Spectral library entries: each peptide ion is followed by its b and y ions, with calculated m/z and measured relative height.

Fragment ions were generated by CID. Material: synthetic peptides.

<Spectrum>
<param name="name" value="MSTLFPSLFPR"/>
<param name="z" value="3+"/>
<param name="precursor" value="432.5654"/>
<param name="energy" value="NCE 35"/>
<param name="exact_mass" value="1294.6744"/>
<peaks>
<ion mz="136.59" intensity="5" ann="y2 2+"/>
<ion mz="175.12" intensity="41" ann="y1"/>
<ion mz="210.12" intensity="76" ann="y3 2+"/>
<ion mz="219.08" intensity="262" ann="b2"/>
<ion mz="266.67" intensity="108" ann="y4 2+"/>
<ion mz="272.17" intensity="193" ann="y2"/>
<ion mz="310.18" intensity="3" ann="y5 2+"/>
<ion mz="320.13" intensity="49" ann="b3"/>
<ion mz="358.71" intensity="883" ann="y6 2+"/>
<ion mz="419.24" intensity="999" ann="y3"/>
<ion mz="432.24" intensity="20" ann="y7 2+"/>
<ion mz="433.21" intensity="37" ann="b4"/>
<ion mz="488.78" intensity="16" ann="y8 2+"/>
<ion mz="532.32" intensity="204" ann="y4"/>
<ion mz="539.31" intensity="87" ann="y9 2+"/>
<ion mz="580.28" intensity="239" ann="b5"/>
<ion mz="582.82" intensity="147" ann="y10 2+"/>
<ion mz="619.36" intensity="197" ann="y5"/>
<ion mz="677.33" intensity="6" ann="b6"/>
<ion mz="716.41" intensity="75" ann="y6"/>
<ion mz="764.36" intensity="23" ann="b7"/>
<ion mz="863.48" intensity="8" ann="y7"/>
<ion mz="877.45" intensity="23" ann="b8"/>
<ion mz="1024.52" intensity="1" ann="b9"/>
</peaks>
</Spectrum>

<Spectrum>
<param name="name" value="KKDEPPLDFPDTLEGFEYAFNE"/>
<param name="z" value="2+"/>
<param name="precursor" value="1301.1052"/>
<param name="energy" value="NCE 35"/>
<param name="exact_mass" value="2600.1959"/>
<peaks>
<ion mz="372.22" intensity="14" ann="b3"/>
<ion mz="409.17" intensity="16" ann="y3"/>
<ion mz="480.21" intensity="19" ann="y4"/>
<ion mz="501.27" intensity="159" ann="b4"/>
<ion mz="598.32" intensity="45" ann="b5"/>
<ion mz="643.27" intensity="55" ann="y5"/>
<ion mz="692.34" intensity="17" ann="b12 2+"/>
<ion mz="695.37" intensity="24" ann="b6"/>
<ion mz="748.89" intensity="20" ann="b13 2+"/>
<ion mz="772.31" intensity="55" ann="y6"/>
<ion mz="808.46" intensity="136" ann="b7"/>
<ion mz="813.41" intensity="44" ann="b14 2+"/>
<ion mz="915.45" intensity="37" ann="b16 2+"/>
<ion mz="919.38" intensity="33" ann="y7"/>
<ion mz="923.48" intensity="999" ann="b8"/>
<ion mz="976.40" intensity="83" ann="y8"/>
<ion mz="979.97" intensity="50" ann="b17 2+"/>
<ion mz="1070.55" intensity="507" ann="b9"/>
<ion mz="1097.02" intensity="87" ann="b19 2+"/>
<ion mz="1105.45" intensity="109" ann="y9"/>
<ion mz="1167.60" intensity="99" ann="b10"/>
<ion mz="1218.53" intensity="218" ann="y10"/>
<ion mz="1237.06" intensity="186" ann="y21 2+"/>
<ion mz="1282.63" intensity="227" ann="b11"/>
</peaks>
</Spectrum>

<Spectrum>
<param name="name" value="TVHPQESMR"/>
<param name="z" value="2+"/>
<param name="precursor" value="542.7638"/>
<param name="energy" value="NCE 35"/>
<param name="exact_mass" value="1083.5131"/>
<peaks>
<ion mz="175.12" intensity="32" ann="y1"/>
<ion mz="201.12" intensity="15" ann="b2"/>
<ion mz="218.12" intensity="3" ann="b4 2+"/>
<ion mz="282.15" intensity="9" ann="b5 2+"/>
<ion mz="306.16" intensity="9" ann="y2"/>
<ion mz="338.18" intensity="334" ann="b3"/>
<ion mz="374.18" intensity="91" ann="y6 2+"/>
<ion mz="390.19" intensity="15" ann="b7 2+"/>
<ion mz="393.19" intensity="47" ann="y3"/>
<ion mz="435.24" intensity="18" ann="b4"/>
<ion mz="442.71" intensity="999" ann="y7 2+"/>
<ion mz="455.71" intensity="28" ann="b8 2+"/>
<ion mz="492.24" intensity="45" ann="y8 2+"/>
<ion mz="522.23" intensity="161" ann="y4"/>
<ion mz="563.29" intensity="15" ann="b5"/>
<ion mz="650.29" intensity="48" ann="y5"/>
<ion mz="692.34" intensity="63" ann="b6"/>
<ion mz="747.35" intensity="855" ann="y6"/>
<ion mz="779.37" intensity="9" ann="b7"/>
<ion mz="884.40" intensity="77" ann="y7"/>
<ion mz="910.41" intensity="30" ann="b8"/>
<ion mz="983.47" intensity="2" ann="y8"/>
</peaks>
</Spectrum>

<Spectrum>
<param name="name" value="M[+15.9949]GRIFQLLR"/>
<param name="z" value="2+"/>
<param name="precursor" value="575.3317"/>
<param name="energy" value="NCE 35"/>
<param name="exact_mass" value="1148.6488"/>
<peaks>
<ion mz="175.12" intensity="402" ann="y1"/>
<ion mz="205.06" intensity="38" ann="b2"/>
<ion mz="265.18" intensity="7" ann="y4 2+"/>
<ion mz="288.20" intensity="189" ann="y2"/>
<ion mz="311.16" intensity="43" ann="b5 2+"/>
<ion mz="361.17" intensity="141" ann="b3"/>
<ion mz="375.19" intensity="156" ann="b6 2+"/>
<ion mz="401.29" intensity="239" ann="y3"/>
<ion mz="431.73" intensity="242" ann="b7 2+"/>
<ion mz="473.30" intensity="125" ann="y7 2+"/>
<ion mz="474.25" intensity="247" ann="b4"/>
<ion mz="488.28" intensity="138" ann="b8 2+"/>
<ion mz="501.81" intensity="339" ann="y8 2+"/>
<ion mz="529.35" intensity="317" ann="y4"/>
<ion mz="621.32" intensity="110" ann="b5"/>
<ion mz="676.41" intensity="610" ann="y5"/>
<ion mz="749.38" intensity="331" ann="b6"/>
<ion mz="789.50" intensity="708" ann="y6"/>
<ion mz="862.46" intensity="445" ann="b7"/>
<ion mz="945.60" intensity="28" ann="y7"/>
<ion mz="975.54" intensity="999" ann="b8"/>
<ion mz="1002.62" intensity="218" ann="y8"/>
</peaks>
</Spectrum>

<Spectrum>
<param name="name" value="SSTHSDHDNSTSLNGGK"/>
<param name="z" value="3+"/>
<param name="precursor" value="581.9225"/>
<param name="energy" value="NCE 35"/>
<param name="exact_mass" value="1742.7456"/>
<peaks>
<ion mz="175.07" intensity="14" ann="b2"/>
<ion mz="188.10" intensity="6" ann="y4 2+"/>
<ion mz="204.13" intensity="27" ann="y2"/>
<ion mz="261.16" intensity="81" ann="y3"/>
<ion mz="276.12" intensity="54" ann="b3"/>
<ion mz="288.16" intensity="12" ann="y6 2+"/>
<ion mz="308.12" intensity="13" ann="b6 2+"/>
<ion mz="375.20" intensity="82" ann="y4"/>
<ion mz="376.65" intensity="197" ann="b7 2+"/>
<ion mz="382.20" intensity="21" ann="y8 2+"/>
<ion mz="413.18" intensity="115" ann="b4"/>
<ion mz="434.17" intensity="502" ann="b8 2+"/>
<ion mz="439.22" intensity="51" ann="y9 2+"/>
<ion mz="488.28" intensity="272" ann="y5"/>
<ion mz="491.19" intensity="767" ann="b9 2+"/>
<ion mz="496.74" intensity="26" ann="y10 2+"/>
<ion mz="500.21" intensity="126" ann="b5"/>
<ion mz="534.70" intensity="564" ann="b10 2+"/>
<ion mz="565.27" intensity="260" ann="y11 2+"/>
<ion mz="575.31" intensity="999" ann="y6"/>
<ion mz="585.23" intensity="15" ann="b11 2+"/>
<ion mz="615.24" intensity="125" ann="b6"/>
<ion mz="622.78" intensity="69" ann="y12 2+"/>
<ion mz="628.74" intensity="77" ann="b12 2+"/>
<ion mz="666.29" intensity="440" ann="y13 2+"/>
<ion mz="676.36" intensity="537" ann="y7"/>
<ion mz="685.28" intensity="59" ann="b13 2+"/>
<ion mz="734.82" intensity="581" ann="y14 2+"/>
<ion mz="742.31" intensity="65" ann="b14 2+"/>
<ion mz="752.30" intensity="95" ann="b7"/>
<ion mz="763.39" intensity="462" ann="y8"/>
<ion mz="770.82" intensity="54" ann="b15 2+"/>
<ion mz="785.35" intensity="476" ann="y15 2+"/>
<ion mz="799.33" intensity="140" ann="b16 2+"/>
<ion mz="828.86" intensity="32" ann="y16 2+"/>
<ion mz="867.32" intensity="46" ann="b8"/>
<ion mz="877.44" intensity="309" ann="y9"/>
<ion mz="981.37" intensity="37" ann="b9"/>
<ion mz="992.46" intensity="120" ann="y10"/>
<ion mz="1068.40" intensity="15" ann="b10"/>
<ion mz="1129.52" intensity="13" ann="y11"/>
<ion mz="1169.45" intensity="4" ann="b11"/>
<ion mz="1244.55" intensity="4" ann="y12"/>
<ion mz="1256.48" intensity="4" ann="b12"/>
<ion mz="1331.58" intensity="4" ann="y13"/>
<ion mz="1369.56" intensity="4" ann="b13"/>
</peaks>
</Spectrum>

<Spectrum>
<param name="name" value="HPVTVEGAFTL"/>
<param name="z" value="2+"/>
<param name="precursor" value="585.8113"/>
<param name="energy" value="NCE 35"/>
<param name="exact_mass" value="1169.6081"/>
<peaks>
<ion mz="233.15" intensity="115" ann="y2"/>
<ion mz="235.12" intensity="6" ann="b2"/>
<ion mz="332.18" intensity="1" ann="b6 2+"/>
<ion mz="334.19" intensity="6" ann="b3"/>
<ion mz="360.69" intensity="1" ann="b7 2+"/>
<ion mz="380.22" intensity="82" ann="y3"/>
<ion mz="396.21" intensity="15" ann="b8 2+"/>
<ion mz="435.24" intensity="6" ann="b4"/>
<ion mz="451.26" intensity="6" ann="y4"/>
<ion mz="469.74" intensity="108" ann="b9 2+"/>
<ion mz="508.28" intensity="32" ann="y5"/>
<ion mz="520.26" intensity="999" ann="b10 2+"/>
<ion mz="534.30" intensity="38" ann="b5"/>
<ion mz="637.32" intensity="31" ann="y6"/>
<ion mz="663.35" intensity="34" ann="b6"/>
<ion mz="720.37" intensity="10" ann="b7"/>
<ion mz="736.39" intensity="7" ann="y7"/>
<ion mz="791.40" intensity="173" ann="b8"/>
<ion mz="837.44" intensity="7" ann="y8"/>
<ion mz="936.50" intensity="2" ann="y9"/>
<ion mz="938.47" intensity="258" ann="b9"/>
<ion mz="1033.56" intensity="1" ann="y10"/>
<ion mz="1039.52" intensity="31" ann="b10"/>
</peaks>
</Spectrum>